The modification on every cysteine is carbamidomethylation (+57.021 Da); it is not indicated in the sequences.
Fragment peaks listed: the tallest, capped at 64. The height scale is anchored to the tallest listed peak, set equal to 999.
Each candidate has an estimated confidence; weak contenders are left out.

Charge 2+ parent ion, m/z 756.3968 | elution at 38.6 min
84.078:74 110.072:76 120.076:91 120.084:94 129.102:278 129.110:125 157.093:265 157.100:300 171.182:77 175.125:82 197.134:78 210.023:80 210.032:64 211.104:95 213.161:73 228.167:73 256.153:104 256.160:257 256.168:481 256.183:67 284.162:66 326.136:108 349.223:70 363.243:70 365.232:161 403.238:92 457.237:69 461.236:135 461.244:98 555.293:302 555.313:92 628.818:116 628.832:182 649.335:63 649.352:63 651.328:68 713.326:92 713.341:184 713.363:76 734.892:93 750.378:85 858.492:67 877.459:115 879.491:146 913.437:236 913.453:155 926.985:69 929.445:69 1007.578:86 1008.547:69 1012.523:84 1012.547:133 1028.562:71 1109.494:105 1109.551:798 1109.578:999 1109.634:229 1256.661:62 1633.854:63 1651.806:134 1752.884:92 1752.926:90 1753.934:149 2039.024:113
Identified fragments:
461.244: y4
713.326: y6
913.453: y8
457.237: y8 2+
1012.523: y9
1109.578: y10
555.293: y10 2+
1256.661: y11
628.818: y11 2+
157.100: b1
256.168: b2
403.238: b3
129.102: a1
228.167: a2
284.162: internal PVS
649.335: internal PVSIHD
110.072: immonium H
120.084: immonium F
Putative IDs:
* [Carbamyl]-IVFPVSIHDAQSR (80%)
* other (20%)

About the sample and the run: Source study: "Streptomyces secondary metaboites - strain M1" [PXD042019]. The biological material was derived from Streptomyces globisporus. Sample conditions: strain: M1 (rhizosphere isolate); material: mycelium (intracellular proteins); time: 3 days; extract: tryptic/Lys-C peptides of TCA-precipitated protein. Digestion enzyme: trypsin. The spectra were recorded on TripleTOF 5600.